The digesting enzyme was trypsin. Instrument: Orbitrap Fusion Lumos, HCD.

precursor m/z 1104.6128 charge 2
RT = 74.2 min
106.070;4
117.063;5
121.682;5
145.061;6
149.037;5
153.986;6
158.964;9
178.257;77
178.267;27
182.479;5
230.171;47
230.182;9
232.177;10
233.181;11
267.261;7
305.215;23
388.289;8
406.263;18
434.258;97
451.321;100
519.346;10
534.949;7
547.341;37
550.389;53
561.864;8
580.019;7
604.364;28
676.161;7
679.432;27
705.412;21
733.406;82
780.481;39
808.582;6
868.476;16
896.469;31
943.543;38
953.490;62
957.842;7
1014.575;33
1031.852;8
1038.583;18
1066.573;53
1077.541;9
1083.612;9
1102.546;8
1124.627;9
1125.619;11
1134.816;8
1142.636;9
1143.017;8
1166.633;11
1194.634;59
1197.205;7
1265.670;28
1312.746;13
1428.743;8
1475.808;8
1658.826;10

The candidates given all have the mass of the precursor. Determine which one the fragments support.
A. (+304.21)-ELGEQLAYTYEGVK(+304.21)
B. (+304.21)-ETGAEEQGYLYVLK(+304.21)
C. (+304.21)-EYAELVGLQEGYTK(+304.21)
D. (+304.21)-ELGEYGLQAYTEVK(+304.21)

D. How many b and y ions does each candidate match? 8 for A, 2 for B, 4 for C and 20 for D.

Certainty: 0.99
Identified fragments:
| m/z | ion |
|---|---|
| 451.32 | y1 +K(+304.21) |
| 550.39 | y2 +V |
| 679.43 | y3 +E |
| 780.48 | y4 +T |
| 943.54 | y5 +Y |
| 1014.58 | y6 +A |
| 1142.64 | y7 +Q |
| 1312.75 | y9 +GL |
| 1475.81 | y10 +Y |
| 434.26 | b1 +(+304.21)-E |
| 547.34 | b2 +L |
| 604.36 | b3 +G |
| 733.41 | b4 +E |
| 896.47 | b5 +Y |
| 953.49 | b6 +G |
| 1066.57 | b7 +L |
| 1194.63 | b8 +Q |
| 1265.67 | b9 +A |
| 1428.74 | b10 +Y |
| 1658.83 | b12 +TE |
| 1124.63 | y7-H2O |
| 1125.62 | y7-NH3 |
| 406.26 | a1 |
| 519.35 | a2 |
| 705.41 | a4 |
| 868.48 | a5 |
| 1038.58 | a7 |
| 1166.63 | a8 |
| 305.22 | whole tag |